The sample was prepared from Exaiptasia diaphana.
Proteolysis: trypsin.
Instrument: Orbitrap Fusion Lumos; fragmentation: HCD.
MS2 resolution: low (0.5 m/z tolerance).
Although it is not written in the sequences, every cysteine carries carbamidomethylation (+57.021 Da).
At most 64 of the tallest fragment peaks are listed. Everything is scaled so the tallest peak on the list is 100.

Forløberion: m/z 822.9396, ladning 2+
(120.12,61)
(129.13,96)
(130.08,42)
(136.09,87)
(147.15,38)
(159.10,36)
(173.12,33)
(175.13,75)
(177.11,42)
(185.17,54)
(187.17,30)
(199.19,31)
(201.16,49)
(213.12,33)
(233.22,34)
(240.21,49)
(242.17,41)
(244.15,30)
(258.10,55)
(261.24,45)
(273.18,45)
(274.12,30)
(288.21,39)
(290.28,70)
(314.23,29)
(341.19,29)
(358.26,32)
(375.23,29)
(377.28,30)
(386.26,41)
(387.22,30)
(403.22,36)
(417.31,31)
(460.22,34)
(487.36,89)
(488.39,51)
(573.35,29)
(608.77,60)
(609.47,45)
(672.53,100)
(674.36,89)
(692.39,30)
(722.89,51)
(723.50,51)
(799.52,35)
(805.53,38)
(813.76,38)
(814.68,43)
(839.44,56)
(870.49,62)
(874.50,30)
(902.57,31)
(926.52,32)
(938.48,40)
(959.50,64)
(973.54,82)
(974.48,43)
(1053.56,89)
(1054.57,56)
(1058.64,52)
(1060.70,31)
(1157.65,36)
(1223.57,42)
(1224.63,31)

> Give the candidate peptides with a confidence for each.
AELDRLCDALISIR (near certain)

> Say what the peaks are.
y(1) at 175.13; y(2) at 288.21; y(3) at 375.23; y(4) at 488.39; y(6) at 672.53; y(9) at 1060.70; b(2) at 201.16; b(3) at 314.23; b(8) at 973.54; b(10) at 1157.65; a(2) at 173.12; precursor-H2O 2+ at 813.76; b(8) M+1 at 974.48